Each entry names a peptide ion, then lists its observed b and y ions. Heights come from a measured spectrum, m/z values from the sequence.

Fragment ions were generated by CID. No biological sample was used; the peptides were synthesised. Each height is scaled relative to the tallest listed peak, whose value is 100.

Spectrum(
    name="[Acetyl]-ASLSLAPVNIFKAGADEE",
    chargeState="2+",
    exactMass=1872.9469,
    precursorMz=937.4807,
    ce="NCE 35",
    peaks={314.1711: (4, "b3"), 392.1300: (10, "y3"), 401.2031: (5, "b4"), 463.1671: (5, "y4"), 490.2402: (1, "y9++"), 514.2872: (39, "b5"), 520.1885: (17, "y5"), 585.3243: (65, "b6"), 591.2256: (34, "y6"), 596.7958: (1, "y11++"), 642.3715: (5, "b12++"), 645.3223: (3, "y12++"), 677.8901: (4, "b13++"), 680.8408: (8, "y13++"), 682.3770: (4, "b7"), 706.4008: (11, "b14++"), 719.3206: (49, "y7"), 741.9194: (12, "b15++"), 780.8989: (6, "y15++"), 781.4454: (12, "b8"), 837.4409: (7, "y16++"), 863.9542: (24, "b17++"), 866.3890: (41, "y8"), 880.9569: (33, "y17++"), 895.4883: (13, "b9"), 979.4731: (6, "y9"), 1008.5724: (49, "b10"), 1093.5160: (33, "y10"), 1155.6409: (30, "b11"), 1192.5845: (1, "y11"), 1283.7358: (12, "b12"), 1289.6372: (100, "y12"), 1354.7729: (27, "b13"), 1360.6743: (24, "y13"), 1411.7944: (6, "b14"), 1473.7584: (3, "y14"), 1482.8315: (19, "b15"), 1560.7904: (2, "y15"), 1597.8584: (9, "b16")}
)

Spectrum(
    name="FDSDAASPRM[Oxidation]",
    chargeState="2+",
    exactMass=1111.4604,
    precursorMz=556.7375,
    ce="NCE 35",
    peaks={263.1026: (28, "b2"), 289.1418: (2, "y5++"), 324.6603: (2, "y6++"), 350.1347: (10, "b3"), 382.1738: (5, "y7++"), 419.2071: (3, "y3"), 425.6898: (11, "y8++"), 465.1616: (36, "b4"), 474.2145: (12, "b9++"), 483.2033: (15, "y9++"), 506.2391: (15, "y4"), 536.1987: (65, "b5"), 577.2762: (100, "y5"), 607.2358: (5, "b6"), 648.3134: (52, "y6"), 694.2679: (2, "b7"), 763.3403: (22, "y7"), 791.3206: (15, "b8"), 850.3723: (58, "y8"), 947.4218: (2, "b9"), 965.3993: (9, "y9")}
)

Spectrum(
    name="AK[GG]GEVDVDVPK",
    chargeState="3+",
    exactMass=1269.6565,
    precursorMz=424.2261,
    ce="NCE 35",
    peaks={147.1128: (2, "y1"), 157.5948: (1, "b2++"), 186.1055: (2, "b3++"), 229.6341: (1, "y4++"), 244.1656: (16, "y2"), 250.6268: (5, "b4++"), 279.1683: (36, "y5++"), 300.1610: (17, "b5++"), 314.1823: (9, "b2"), 336.6818: (36, "y6++"), 343.2340: (19, "y3"), 357.6745: (55, "b6++"), 371.2037: (2, "b3"), 386.2160: (20, "y7++"), 407.2087: (60, "b7++"), 458.2609: (100, "y4"), 464.7222: (14, "b8++"), 479.2480: (7, "y9++"), 500.2463: (33, "b4"), 514.2563: (13, "b9++"), 557.3293: (43, "y5"), 562.7828: (1, "b10++"), 599.3148: (26, "b5"), 600.3170: (8, "y10++"), 672.3563: (41, "y6"), 714.3417: (42, "b6"), 771.4247: (3, "y7"), 928.4371: (2, "b8")}
)

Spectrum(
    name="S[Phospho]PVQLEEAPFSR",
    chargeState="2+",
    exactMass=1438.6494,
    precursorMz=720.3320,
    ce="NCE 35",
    peaks={262.1510: (3, "y2"), 265.0584: (2, "b2"), 353.6796: (2, "y6++"), 364.1268: (23, "b3"), 409.2194: (2, "y3"), 474.7429: (3, "y8++"), 492.1854: (16, "b4"), 506.2722: (100, "y4"), 538.7722: (38, "y9++"), 577.3093: (47, "y5"), 588.3064: (15, "y10++"), 605.2695: (10, "b5"), 636.8328: (21, "y11++"), 706.3519: (35, "y6"), 734.3121: (3, "b6"), 835.3945: (40, "y7"), 863.3546: (12, "b7"), 934.3918: (13, "b8"), 948.4785: (48, "y8"), 1076.5371: (66, "y9"), 1175.6055: (1, "y10"), 1178.5129: (2, "b10"), 1265.5449: (1, "b11")}
)

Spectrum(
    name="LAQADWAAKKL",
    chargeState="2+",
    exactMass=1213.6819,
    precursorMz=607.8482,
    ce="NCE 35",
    peaks={260.1969: (15, "y2"), 313.1870: (10, "b3"), 358.7263: (10, "y6++"), 384.2242: (5, "b4"), 388.2918: (10, "y3"), 459.3289: (15, "y4"), 478.2534: (15, "b9++"), 499.2511: (35, "b5"), 515.7877: (45, "y9++"), 530.3661: (15, "y5"), 542.3009: (60, "b10++"), 551.3062: (100, "y10++"), 685.3304: (10, "b6"), 716.4454: (75, "y6"), 756.3675: (15, "b7"), 827.4046: (25, "b8"), 831.4723: (25, "y7"), 902.5094: (25, "y8"), 955.4996: (30, "b9"), 1030.5680: (10, "y9"), 1083.5946: (10, "b10")}
)